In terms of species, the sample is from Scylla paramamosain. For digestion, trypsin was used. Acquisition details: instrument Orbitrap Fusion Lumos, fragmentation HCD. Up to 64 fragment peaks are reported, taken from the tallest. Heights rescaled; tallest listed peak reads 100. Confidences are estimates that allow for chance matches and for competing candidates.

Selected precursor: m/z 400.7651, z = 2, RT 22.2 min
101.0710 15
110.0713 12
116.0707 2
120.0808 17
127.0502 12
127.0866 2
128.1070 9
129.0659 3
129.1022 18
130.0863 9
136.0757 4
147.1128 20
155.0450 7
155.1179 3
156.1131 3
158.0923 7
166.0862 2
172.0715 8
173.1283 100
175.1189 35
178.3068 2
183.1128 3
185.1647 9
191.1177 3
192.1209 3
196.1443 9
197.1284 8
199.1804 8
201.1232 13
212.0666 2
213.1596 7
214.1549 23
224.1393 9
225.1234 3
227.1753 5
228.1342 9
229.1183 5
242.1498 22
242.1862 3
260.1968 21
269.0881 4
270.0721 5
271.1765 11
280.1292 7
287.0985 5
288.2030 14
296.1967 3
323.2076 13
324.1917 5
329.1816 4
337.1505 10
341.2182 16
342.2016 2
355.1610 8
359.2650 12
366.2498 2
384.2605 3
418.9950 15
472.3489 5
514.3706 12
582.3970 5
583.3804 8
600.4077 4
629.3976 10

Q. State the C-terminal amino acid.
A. K, lysine.

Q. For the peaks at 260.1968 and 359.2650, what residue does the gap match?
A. The observed gap, 99.0682, agrees with the residue mass of valine (V), 99.0684.

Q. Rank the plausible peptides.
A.
#1 TVQIVLK, confident, 99%

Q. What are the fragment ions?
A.
a2: 173.1283
y2: 260.1968
y1: 147.1128
y1-18: 129.1022
VQI internal: 341.2182
immonium Q: 101.0710
b2: 201.1232
y3: 359.2650
y1-17: 130.0863
y5-17: 583.3804
y4: 472.3489
y5: 600.4077
b3: 329.1816
y2-18: 242.1862
b2-18: 183.1128

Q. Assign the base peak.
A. That peak, m/z 173.1283, is a2: the first 2 residues (TV), charge 1+, minus CO.

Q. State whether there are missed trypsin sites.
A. Zero missed sites.

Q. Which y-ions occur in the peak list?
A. y1, y2, y3, y4 and y5.

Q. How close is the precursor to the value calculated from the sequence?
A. Expected m/z 400.7656; deviation -1.4 ppm.